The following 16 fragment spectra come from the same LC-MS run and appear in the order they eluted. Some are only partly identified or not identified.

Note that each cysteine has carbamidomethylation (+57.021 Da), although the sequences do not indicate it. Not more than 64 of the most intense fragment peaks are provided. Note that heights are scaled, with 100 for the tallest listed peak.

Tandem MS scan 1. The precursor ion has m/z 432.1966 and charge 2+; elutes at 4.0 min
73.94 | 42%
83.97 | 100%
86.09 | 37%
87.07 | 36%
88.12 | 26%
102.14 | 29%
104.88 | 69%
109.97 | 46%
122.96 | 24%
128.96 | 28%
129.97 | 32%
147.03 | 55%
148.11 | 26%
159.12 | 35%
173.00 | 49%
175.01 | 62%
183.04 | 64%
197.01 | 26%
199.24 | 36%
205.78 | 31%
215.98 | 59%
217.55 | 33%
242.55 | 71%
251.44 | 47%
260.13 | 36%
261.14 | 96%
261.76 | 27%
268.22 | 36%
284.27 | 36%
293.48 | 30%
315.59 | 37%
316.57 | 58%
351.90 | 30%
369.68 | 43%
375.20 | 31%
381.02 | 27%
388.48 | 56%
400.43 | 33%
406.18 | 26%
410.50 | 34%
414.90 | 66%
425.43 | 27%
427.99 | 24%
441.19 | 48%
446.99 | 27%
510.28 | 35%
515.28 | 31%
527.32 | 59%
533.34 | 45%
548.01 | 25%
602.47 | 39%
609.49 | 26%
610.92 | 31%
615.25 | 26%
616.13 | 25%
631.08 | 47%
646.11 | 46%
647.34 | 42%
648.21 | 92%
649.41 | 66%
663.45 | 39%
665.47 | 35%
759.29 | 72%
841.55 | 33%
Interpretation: SQDDRDK (probable, 95%)
Modified residues: none | Mass error: +0.7 ppm
Peak labels:
* 147.03 = y(1)
* 533.34 = y(4)
* 648.21 = y(5)
* 215.98 = b(2)
* 128.96 = y(1)-H2O
* 427.99 = b(4)-H2O

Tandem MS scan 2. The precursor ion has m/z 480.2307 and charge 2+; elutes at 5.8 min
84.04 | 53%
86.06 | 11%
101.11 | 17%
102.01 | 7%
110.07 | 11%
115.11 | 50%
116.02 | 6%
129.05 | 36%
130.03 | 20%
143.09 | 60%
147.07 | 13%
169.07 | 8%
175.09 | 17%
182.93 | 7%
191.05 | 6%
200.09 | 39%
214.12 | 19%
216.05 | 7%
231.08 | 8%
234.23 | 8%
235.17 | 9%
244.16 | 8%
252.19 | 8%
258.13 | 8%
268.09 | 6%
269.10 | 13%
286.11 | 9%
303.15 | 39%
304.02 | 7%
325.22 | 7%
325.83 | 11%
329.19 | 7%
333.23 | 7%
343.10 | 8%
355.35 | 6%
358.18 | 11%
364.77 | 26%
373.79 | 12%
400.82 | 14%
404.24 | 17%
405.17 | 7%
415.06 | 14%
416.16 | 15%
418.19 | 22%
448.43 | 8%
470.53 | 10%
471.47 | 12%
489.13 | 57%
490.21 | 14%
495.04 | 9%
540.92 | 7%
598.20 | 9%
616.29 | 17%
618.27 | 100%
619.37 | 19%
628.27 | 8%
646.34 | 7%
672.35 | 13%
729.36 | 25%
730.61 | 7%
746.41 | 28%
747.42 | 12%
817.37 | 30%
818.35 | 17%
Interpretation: AAAQEADGAR (secure, 99%)
Modified residues: none | Mass error: +0.0 ppm
Peak labels:
* 175.09 = y(1)
* 303.15 = y(3)
* 418.19 = y(4)
* 489.13 = y(5)
* 618.27 = y(6)
* 746.41 = y(7)
* 373.79 = y(7)^2+
* 817.37 = y(8)
* 143.09 = b(2)
* 214.12 = b(3)
* 286.11 = y(3)-NH3
* 729.36 = y(7)-NH3
* 325.22 = b(4)-NH3
* 115.11 = a(2)
* 471.47 = parent-H2O^2+
* 490.21 = y(5) isotope
* 619.37 = y(6) isotope
* 747.42 = y(7) isotope
* 818.35 = y(8) isotope

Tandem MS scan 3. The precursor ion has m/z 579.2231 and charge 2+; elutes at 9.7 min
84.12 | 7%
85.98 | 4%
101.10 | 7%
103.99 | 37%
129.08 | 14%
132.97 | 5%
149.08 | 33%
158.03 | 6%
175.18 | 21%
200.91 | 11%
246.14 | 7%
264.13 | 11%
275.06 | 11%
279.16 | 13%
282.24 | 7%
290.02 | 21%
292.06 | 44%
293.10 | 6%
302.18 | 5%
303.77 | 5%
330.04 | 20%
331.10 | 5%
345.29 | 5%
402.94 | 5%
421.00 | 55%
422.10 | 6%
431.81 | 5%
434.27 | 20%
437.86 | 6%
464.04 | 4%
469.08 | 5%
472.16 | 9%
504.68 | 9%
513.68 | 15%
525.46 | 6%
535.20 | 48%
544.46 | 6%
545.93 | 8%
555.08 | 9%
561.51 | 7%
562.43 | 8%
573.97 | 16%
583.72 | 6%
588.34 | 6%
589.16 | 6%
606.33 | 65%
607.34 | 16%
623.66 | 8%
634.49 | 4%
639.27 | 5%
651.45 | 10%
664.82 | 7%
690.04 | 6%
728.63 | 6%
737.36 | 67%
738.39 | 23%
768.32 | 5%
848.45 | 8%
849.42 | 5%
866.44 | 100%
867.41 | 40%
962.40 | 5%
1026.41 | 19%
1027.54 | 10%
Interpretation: MCEMATSGDR (secure, 99%)
Modified residues: only the fixed ones | Mass error: +0.5 ppm
Peak labels:
* 175.18 = y(1)
* 290.02 = y(2)
* 434.27 = y(4)
* 535.20 = y(5)
* 606.33 = y(6)
* 303.77 = y(6)^2+
* 737.36 = y(7)
* 866.44 = y(8)
* 1026.41 = y(9)
* 513.68 = y(9)^2+
* 292.06 = b(2)
* 421.00 = b(3)
* 158.03 = y(1)-NH3
* 588.34 = y(6)-H2O
* 848.45 = y(8)-H2O
* 504.68 = y(9)-H2O^2+
* 275.06 = b(2)-NH3
* 264.13 = a(2)
* 422.10 = b(3) isotope
* 607.34 = y(6) isotope
* 738.39 = y(7) isotope
* 867.41 = y(8) isotope
* 1027.54 = y(9) isotope

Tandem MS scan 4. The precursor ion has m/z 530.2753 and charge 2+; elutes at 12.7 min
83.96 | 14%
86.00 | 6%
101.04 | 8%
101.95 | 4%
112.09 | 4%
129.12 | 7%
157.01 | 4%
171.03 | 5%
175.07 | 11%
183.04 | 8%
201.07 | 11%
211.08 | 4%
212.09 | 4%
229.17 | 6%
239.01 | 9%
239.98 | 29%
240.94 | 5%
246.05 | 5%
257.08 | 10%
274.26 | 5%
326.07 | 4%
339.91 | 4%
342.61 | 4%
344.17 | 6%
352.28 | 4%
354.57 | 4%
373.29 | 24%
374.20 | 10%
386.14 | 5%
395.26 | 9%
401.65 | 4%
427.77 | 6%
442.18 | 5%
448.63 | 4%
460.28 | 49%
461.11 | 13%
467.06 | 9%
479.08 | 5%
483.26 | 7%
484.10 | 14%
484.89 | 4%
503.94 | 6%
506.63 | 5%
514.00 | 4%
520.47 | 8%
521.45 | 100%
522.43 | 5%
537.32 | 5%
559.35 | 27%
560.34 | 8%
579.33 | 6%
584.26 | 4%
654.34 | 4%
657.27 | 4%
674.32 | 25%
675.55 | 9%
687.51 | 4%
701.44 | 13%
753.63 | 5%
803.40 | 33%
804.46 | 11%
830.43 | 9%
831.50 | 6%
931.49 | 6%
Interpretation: QQEDVSVVR (secure, 99%)
Modified residues: none | Mass error: +0.4 ppm
Peak labels:
* 175.07 = y(1)
* 274.26 = y(2)
* 373.29 = y(3)
* 460.28 = y(4)
* 559.35 = y(5)
* 674.32 = y(6)
* 803.40 = y(7)
* 931.49 = y(8)
* 257.08 = b(2)
* 386.14 = b(3)
* 157.01 = y(1)-H2O
* 442.18 = y(4)-H2O
* 657.27 = y(6)-NH3
* 239.01 = b(2)-H2O
* 239.98 = b(2)-NH3
* 483.26 = b(4)-H2O
* 484.10 = b(4)-NH3
* 101.04 = a(1)
* 229.17 = a(2)
* 521.45 = parent-H2O^2+
* 461.11 = y(4) isotope
* 560.34 = y(5) isotope
* 804.46 = y(7) isotope

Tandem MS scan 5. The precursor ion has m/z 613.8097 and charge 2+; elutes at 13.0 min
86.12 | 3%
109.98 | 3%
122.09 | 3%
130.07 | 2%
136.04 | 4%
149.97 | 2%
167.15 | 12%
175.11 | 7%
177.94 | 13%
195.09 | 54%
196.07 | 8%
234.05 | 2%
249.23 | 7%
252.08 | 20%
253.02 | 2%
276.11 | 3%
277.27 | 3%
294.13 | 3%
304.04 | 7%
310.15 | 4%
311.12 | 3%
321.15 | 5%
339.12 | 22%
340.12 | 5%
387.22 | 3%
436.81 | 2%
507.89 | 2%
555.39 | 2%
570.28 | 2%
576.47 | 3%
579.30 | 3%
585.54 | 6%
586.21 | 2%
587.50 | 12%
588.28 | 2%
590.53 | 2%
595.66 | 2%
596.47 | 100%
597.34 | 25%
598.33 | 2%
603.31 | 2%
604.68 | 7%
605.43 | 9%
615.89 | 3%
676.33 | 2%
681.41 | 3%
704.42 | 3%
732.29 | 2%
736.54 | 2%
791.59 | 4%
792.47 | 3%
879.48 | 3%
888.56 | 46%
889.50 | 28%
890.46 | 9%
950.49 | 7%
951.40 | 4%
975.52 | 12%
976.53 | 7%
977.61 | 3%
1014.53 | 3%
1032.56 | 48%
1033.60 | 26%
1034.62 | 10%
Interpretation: GHGSPSTSEVLR (secure, 99%)
Modified residues: none | Mass error: -0.2 ppm
Peak labels:
* 175.11 = y(1)
* 387.22 = y(3)
* 603.31 = y(5)
* 704.42 = y(6)
* 888.56 = y(8)
* 975.52 = y(9)
* 1032.56 = y(10)
* 195.09 = b(2)
* 252.08 = b(3)
* 339.12 = b(4)
* 1014.53 = y(10)-H2O
* 234.05 = b(3)-H2O
* 321.15 = b(4)-H2O
* 167.15 = a(2)
* 86.12 = imm L/I
* 109.98 = imm H
* 889.50 = y(8) isotope
* 976.53 = y(9) isotope
* 1033.60 = y(10) isotope

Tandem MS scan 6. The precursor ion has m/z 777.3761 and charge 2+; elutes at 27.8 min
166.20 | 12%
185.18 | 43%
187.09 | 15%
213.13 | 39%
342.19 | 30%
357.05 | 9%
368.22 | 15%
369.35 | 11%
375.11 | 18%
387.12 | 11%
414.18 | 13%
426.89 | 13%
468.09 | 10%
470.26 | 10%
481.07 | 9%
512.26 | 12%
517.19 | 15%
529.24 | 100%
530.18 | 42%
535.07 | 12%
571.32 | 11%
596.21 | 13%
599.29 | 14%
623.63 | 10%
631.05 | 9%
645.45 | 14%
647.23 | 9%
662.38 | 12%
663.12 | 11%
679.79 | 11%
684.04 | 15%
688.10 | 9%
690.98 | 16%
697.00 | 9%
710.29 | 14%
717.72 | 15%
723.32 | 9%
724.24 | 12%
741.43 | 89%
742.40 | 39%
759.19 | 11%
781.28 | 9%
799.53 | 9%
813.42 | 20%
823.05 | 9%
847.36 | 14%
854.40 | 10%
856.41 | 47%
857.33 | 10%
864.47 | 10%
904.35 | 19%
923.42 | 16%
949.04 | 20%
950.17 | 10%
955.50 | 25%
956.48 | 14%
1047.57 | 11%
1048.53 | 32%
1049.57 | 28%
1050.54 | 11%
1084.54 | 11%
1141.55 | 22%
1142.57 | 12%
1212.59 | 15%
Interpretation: LVEAGEVDPDPGNNK (secure, 99%)
Modified residues: none | Mass error: +0.5 ppm
Peak labels:
* 375.11 = y(3)
* 529.24 = y(5)
* 741.43 = y(7)
* 856.41 = y(8)
* 955.50 = y(9)
* 1084.54 = y(10)
* 1141.55 = y(11)
* 1212.59 = y(12)
* 213.13 = b(2)
* 342.19 = b(3)
* 470.26 = b(5)
* 599.29 = b(6)
* 813.42 = b(8)
* 414.18 = y(4)-H2O
* 512.26 = y(5)-NH3
* 723.32 = y(7)-H2O
* 185.18 = a(2)
* 571.32 = a(6) or y(11)^2+
* 530.18 = y(5) isotope
* 742.40 = y(7) isotope
* 857.33 = y(8) isotope
* 956.48 = y(9) isotope
* 1142.57 = y(11) isotope

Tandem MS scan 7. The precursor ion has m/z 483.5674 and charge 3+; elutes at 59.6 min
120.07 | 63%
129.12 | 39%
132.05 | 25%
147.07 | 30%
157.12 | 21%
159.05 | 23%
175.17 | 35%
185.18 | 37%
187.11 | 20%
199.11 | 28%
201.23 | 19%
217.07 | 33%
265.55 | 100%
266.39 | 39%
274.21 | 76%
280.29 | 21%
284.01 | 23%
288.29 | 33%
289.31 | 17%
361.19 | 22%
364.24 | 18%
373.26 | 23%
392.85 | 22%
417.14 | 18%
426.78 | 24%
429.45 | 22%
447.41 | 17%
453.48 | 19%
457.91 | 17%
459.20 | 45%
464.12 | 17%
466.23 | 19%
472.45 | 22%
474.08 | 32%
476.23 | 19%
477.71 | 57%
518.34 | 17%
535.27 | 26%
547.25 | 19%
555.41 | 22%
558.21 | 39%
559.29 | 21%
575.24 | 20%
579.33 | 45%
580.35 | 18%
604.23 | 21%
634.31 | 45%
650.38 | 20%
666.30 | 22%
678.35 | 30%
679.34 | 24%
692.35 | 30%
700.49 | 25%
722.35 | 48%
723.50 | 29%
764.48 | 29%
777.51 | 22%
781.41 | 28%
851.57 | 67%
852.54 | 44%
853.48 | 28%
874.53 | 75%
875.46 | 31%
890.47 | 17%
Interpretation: DTASLSTTPSESPR (favoured, 75%); KEDVSESVGASGQR (outside chance, 5%)
The fragments do not clearly separate these candidates.
Peak labels (best match):
* 175.17 = y(1)
* 217.07 = b(2)
* 777.51 = b(8)
* 288.29 = b(3) or y(5)^2+
* 472.45 = b(10)-H2O^2+ or y(9)-H2O^2+
* 575.24 = y(5) or b(6)
* 874.53 = y(8) or b(9)
* 477.71 = parent-H2O^3+

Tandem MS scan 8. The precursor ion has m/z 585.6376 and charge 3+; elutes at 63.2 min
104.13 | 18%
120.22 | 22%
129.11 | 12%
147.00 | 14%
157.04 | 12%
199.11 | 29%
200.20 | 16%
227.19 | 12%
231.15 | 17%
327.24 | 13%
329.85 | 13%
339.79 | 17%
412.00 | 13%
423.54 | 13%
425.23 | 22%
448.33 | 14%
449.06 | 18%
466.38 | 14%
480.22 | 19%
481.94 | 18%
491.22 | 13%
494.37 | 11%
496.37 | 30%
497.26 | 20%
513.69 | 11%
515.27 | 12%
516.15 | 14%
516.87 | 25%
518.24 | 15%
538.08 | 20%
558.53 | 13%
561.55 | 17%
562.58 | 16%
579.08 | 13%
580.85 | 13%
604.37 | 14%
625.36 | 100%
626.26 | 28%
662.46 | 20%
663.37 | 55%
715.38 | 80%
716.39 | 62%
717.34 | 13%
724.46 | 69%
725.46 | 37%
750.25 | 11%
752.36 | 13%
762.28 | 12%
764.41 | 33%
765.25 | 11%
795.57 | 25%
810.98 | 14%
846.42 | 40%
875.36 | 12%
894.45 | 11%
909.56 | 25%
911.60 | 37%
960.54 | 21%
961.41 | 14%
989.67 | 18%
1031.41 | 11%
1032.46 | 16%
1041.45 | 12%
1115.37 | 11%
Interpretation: RGLSTAEMNAVEAIHR (secure, 99%)
Modified residues: none | Mass error: +0.9 ppm
Peak labels:
* 425.23 = y(3)
* 496.37 = y(4)
* 625.36 = y(5)
* 724.46 = y(6)
* 795.57 = y(7)
* 909.56 = y(8)
* 327.24 = b(3)
* 515.27 = b(5)
* 715.38 = b(7)
* 846.42 = b(8)
* 960.54 = b(9)
* 129.11 = a(1)
* 104.13 = imm M
* 626.26 = y(5) isotope
* 725.46 = y(6) isotope
* 961.41 = b(9) isotope

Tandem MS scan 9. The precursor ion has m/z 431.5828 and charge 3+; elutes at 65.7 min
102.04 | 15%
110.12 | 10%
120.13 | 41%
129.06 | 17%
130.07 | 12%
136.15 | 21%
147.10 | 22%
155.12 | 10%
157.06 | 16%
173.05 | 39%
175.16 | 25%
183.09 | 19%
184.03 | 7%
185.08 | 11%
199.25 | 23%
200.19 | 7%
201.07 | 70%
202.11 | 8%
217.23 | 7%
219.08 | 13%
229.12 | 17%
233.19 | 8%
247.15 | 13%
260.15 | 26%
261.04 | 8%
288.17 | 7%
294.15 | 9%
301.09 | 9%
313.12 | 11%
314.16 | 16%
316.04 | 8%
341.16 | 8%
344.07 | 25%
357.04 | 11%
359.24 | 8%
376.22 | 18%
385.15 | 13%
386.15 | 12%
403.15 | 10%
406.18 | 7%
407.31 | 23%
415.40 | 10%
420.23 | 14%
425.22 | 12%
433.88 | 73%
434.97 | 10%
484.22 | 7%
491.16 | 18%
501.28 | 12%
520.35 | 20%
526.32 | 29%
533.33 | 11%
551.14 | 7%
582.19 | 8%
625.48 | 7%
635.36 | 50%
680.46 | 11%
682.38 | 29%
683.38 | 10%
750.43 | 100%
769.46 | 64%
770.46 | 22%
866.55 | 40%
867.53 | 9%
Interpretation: AELLPSGVTHLR (secure, 99%)
Modified residues: none | Mass error: +1.3 ppm
Peak labels:
* 175.16 = y(1)
* 288.17 = y(2)
* 425.22 = y(3)
* 526.32 = y(4)
* 625.48 = y(5)
* 682.38 = y(6)
* 769.46 = y(7)
* 385.15 = y(7)^2+
* 866.55 = y(8)
* 433.88 = y(8)^2+
* 201.07 = b(2)
* 314.16 = b(3)
* 407.31 = y(3)-H2O
* 183.09 = b(2)-H2O
* 173.05 = a(2)
* 110.12 = imm H
* 683.38 = y(6) isotope
* 770.46 = y(7) isotope
* 867.53 = y(8) isotope

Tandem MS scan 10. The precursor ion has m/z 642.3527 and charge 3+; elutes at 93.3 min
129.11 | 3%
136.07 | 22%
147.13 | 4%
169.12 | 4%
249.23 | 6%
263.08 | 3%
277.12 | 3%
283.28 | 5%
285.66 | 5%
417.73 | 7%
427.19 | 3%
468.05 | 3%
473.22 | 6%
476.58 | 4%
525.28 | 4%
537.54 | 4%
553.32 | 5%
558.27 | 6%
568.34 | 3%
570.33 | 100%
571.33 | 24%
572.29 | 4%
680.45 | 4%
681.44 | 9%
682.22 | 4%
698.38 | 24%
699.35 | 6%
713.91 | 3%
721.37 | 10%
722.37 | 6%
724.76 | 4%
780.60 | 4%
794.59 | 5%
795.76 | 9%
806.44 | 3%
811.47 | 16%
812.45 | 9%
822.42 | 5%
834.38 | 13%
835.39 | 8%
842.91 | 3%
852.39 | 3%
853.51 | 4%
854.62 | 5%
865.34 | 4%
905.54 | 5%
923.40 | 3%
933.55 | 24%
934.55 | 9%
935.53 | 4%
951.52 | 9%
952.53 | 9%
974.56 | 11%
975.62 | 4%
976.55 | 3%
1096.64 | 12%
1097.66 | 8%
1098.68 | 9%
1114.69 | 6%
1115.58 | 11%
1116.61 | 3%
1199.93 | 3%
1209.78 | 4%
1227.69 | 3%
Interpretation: EPCRPVLVYLQPGQIR (probable, 90%)
Modified residues: only the fixed ones | Mass error: +0.5 ppm
Peak labels:
* 473.22 = y(4)
* 570.33 = y(5)
* 285.66 = y(5)^2+
* 698.38 = y(6)
* 811.47 = y(7)
* 974.56 = y(8)
* 537.54 = y(9)^2+
* 852.39 = b(7)
* 951.52 = b(8)
* 1114.69 = b(9)
* 1227.69 = b(10)
* 553.32 = y(5)-NH3
* 680.45 = y(6)-H2O
* 681.44 = y(6)-NH3
* 525.28 = b(4)-H2O
* 721.37 = b(6)-H2O
* 834.38 = b(7)-H2O
* 933.55 = b(8)-H2O
* 1096.64 = b(9)-H2O
* 136.07 = imm Y
* 571.33 = y(5) isotope
* 699.35 = y(6) isotope
* 812.45 = y(7) isotope
* 934.55 = b(8)-H2O isotope
* 975.62 = y(8) isotope
* 1097.66 = b(9)-H2O isotope

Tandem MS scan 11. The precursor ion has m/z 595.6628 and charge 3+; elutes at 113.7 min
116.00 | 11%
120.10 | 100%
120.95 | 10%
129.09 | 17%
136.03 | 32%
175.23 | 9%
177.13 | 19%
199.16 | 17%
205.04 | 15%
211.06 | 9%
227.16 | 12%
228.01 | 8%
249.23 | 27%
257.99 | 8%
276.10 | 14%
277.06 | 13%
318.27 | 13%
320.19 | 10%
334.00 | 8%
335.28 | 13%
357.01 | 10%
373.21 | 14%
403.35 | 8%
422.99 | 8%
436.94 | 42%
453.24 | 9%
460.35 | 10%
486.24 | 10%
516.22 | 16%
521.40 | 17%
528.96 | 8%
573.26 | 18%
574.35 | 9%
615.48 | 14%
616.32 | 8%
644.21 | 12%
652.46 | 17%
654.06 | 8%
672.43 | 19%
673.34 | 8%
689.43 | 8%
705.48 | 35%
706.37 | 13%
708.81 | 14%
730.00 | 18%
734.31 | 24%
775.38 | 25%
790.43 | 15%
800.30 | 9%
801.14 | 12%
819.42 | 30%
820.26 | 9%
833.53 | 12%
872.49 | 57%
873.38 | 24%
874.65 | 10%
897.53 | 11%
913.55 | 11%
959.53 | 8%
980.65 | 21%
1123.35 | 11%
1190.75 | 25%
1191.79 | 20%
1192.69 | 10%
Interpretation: SPFQLVQIPCVIVER (secure, 99%)
Modified residues: only the fixed ones | Mass error: +0.6 ppm
Peak labels:
* 175.23 = y(1)
* 403.35 = y(3)
* 516.22 = y(4)
* 615.48 = y(5)
* 775.38 = y(6)
* 872.49 = y(7)
* 436.94 = y(7)^2+
* 801.14 = y(13)^2+
* 460.35 = b(4)
* 573.26 = b(5)
* 672.43 = b(6)
* 800.30 = b(7)
* 913.55 = b(8)
* 120.10 = imm F
* 574.35 = b(5) isotope
* 673.34 = b(6) isotope
* 873.38 = y(7) isotope

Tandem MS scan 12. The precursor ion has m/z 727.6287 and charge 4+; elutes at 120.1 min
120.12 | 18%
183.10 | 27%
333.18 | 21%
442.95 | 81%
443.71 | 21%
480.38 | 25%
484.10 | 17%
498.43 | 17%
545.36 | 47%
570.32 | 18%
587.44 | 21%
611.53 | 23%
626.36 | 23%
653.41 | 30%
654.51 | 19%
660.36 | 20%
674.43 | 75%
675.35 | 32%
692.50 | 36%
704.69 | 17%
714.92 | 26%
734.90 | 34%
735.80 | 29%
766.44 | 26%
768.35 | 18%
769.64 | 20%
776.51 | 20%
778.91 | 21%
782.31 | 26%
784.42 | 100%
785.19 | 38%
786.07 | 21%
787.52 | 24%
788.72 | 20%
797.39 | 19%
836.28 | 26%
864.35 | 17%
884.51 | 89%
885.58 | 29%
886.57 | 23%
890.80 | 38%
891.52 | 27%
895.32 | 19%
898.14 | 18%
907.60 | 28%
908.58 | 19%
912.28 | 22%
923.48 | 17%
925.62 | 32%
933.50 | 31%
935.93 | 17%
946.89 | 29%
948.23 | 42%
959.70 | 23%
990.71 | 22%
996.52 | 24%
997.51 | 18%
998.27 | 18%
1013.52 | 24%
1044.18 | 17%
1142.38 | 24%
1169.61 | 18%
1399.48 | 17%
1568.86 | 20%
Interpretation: ILDGHFVSPMAHYVPDIMPIESVIAR (probable, 90%)
Modified residues: none | Mass error: +1.2 ppm
Peak labels:
* 545.36 = y(5)
* 674.43 = y(6)
* 787.52 = y(7)
* 884.51 = y(8)
* 442.95 = y(8)^2+
* 782.31 = b(7)
* 484.10 = b(9)^2+
* 653.41 = b(12)^2+
* 734.90 = b(13)^2+
* 784.42 = b(14)^2+
* 890.80 = b(16)^2+
* 946.89 = b(17)^2+
* 120.12 = imm F
* 675.35 = y(6) isotope
* 885.58 = y(8) isotope

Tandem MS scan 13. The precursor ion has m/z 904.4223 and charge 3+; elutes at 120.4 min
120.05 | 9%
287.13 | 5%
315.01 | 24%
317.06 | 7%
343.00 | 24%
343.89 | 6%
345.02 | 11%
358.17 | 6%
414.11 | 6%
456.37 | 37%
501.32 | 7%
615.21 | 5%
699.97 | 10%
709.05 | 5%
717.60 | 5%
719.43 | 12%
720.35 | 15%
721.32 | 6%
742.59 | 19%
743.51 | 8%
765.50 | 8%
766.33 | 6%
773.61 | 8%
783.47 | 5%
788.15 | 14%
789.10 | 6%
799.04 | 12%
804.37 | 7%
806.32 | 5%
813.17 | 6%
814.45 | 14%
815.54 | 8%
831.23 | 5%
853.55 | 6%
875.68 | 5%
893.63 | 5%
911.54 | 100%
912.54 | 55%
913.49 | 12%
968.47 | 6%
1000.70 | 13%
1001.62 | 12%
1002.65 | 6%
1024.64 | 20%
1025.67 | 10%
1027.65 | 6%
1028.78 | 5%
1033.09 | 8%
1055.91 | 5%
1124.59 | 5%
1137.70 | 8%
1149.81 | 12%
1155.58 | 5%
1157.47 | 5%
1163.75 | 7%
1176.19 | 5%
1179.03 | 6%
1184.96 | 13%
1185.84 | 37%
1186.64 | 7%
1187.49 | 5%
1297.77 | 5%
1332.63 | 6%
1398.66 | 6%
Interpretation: SDESAMSFYPPSLNDASFTLIGFSK (uncertain, 60%)
Peak labels:
* 765.50 = y(7)
* 1185.84 = y(11)
* 799.04 = y(15)^2+
* 1024.64 = b(19)^2+
* 1137.70 = b(21)^2+
* 120.05 = imm F

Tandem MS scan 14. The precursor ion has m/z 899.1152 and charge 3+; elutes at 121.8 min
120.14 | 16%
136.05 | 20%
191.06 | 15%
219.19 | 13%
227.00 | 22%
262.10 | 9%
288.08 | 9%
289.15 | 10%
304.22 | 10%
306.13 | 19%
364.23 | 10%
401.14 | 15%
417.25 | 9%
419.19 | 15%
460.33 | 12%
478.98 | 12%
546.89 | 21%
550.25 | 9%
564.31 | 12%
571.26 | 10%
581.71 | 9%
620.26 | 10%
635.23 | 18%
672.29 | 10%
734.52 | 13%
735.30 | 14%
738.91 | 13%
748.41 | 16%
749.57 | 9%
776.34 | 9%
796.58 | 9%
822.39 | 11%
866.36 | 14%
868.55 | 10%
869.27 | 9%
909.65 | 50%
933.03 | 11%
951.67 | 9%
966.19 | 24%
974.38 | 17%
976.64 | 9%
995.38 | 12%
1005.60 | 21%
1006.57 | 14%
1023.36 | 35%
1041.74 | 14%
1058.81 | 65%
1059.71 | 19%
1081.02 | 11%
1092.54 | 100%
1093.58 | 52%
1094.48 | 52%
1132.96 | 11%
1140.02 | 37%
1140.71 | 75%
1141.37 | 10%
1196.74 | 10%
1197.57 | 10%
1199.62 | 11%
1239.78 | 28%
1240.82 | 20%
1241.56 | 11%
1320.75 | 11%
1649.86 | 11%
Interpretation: LGLATGPVLFACQQFPEMNAMIMR (probable, 90%)
Modified residues: only the fixed ones | Mass error: +3.1 ppm
Peak labels:
* 306.13 = y(2)
* 419.19 = y(3)
* 550.25 = y(4)
* 735.30 = y(6)
* 866.36 = y(7)
* 995.38 = y(8)
* 1092.54 = y(9)
* 546.89 = y(9)^2+
* 620.26 = y(10)^2+
* 748.41 = y(12)^2+
* 822.39 = b(9)
* 288.08 = y(2)-H2O
* 289.15 = y(2)-NH3
* 120.14 = imm F
* 1093.58 = y(9) isotope

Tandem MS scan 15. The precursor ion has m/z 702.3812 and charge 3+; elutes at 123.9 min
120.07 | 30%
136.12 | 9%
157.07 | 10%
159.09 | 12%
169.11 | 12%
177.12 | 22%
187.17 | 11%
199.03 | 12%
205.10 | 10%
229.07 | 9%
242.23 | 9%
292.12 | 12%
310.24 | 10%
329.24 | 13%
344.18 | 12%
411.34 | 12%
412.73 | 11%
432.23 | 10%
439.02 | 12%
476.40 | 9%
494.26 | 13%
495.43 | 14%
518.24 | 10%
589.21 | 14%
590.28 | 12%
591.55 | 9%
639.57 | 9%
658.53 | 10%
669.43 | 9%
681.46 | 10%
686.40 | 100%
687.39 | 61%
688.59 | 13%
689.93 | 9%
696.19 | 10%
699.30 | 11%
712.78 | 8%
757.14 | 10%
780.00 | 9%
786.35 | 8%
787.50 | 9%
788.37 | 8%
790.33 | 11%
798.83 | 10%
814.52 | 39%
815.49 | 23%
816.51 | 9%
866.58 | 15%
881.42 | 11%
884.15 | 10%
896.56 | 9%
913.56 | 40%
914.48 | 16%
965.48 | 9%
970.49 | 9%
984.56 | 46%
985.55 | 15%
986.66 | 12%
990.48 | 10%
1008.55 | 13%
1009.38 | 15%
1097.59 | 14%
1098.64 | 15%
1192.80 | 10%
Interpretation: GFSFMEPVLIAVQPLFGPR (secure, 99%)
Modified residues: none | Mass error: +1.8 ppm
Peak labels:
* 329.24 = y(3)
* 476.40 = y(4)
* 589.21 = y(5)
* 686.40 = y(6)
* 814.52 = y(7)
* 913.56 = y(8)
* 984.56 = y(9)
* 1097.59 = y(10)
* 205.10 = b(2)
* 292.12 = b(3)
* 699.30 = b(6)
* 1008.55 = b(9)
* 157.07 = y(1)-H2O
* 990.48 = b(9)-H2O
* 177.12 = a(2)
* 120.07 = imm F
* 914.48 = y(8) isotope
* 985.55 = y(9) isotope

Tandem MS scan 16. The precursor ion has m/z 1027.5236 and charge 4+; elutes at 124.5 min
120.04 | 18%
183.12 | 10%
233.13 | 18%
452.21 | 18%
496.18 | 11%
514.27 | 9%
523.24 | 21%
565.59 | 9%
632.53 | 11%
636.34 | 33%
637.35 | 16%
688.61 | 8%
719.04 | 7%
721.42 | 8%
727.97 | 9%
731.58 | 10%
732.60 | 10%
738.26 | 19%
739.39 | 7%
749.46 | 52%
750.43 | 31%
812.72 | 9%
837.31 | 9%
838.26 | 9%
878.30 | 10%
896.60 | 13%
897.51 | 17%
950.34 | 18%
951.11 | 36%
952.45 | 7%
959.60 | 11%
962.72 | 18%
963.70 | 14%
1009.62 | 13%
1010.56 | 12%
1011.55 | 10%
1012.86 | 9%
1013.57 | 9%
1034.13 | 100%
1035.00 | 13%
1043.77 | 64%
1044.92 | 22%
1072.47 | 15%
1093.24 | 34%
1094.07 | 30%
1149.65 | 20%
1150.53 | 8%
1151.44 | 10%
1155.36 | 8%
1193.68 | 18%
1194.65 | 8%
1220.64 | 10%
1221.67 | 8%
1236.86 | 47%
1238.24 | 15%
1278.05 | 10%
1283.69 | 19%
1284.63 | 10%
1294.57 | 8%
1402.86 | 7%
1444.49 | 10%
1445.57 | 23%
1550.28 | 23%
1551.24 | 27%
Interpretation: FLPSGPIALLPLSDTLSSLVWSTSHEHAAELVSMDEEK (probable, 90%)
Modified residues: none | Mass error: +2.3 ppm
Peak labels:
* 738.26 = y(6)
* 837.31 = y(7)
* 950.34 = y(8)
* 1043.77 = y(18)^2+
* 1093.24 = y(19)^2+
* 1149.65 = y(20)^2+
* 1236.86 = y(22)^2+
* 896.60 = b(9)
* 1009.62 = b(10)
* 721.42 = y(6)-NH3
* 233.13 = a(2)
* 120.04 = imm F
* 739.39 = y(6) isotope

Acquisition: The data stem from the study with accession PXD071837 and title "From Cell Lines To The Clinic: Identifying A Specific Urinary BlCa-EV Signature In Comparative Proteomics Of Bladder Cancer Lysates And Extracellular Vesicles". organism=Homo sapiens. Proteins were digested with trypsin. Tandem mass spectra were obtained on Orbitrap Eclipse by means of HCD fragmentation. The fragment scans are low resolution (about ±0.5 m/z).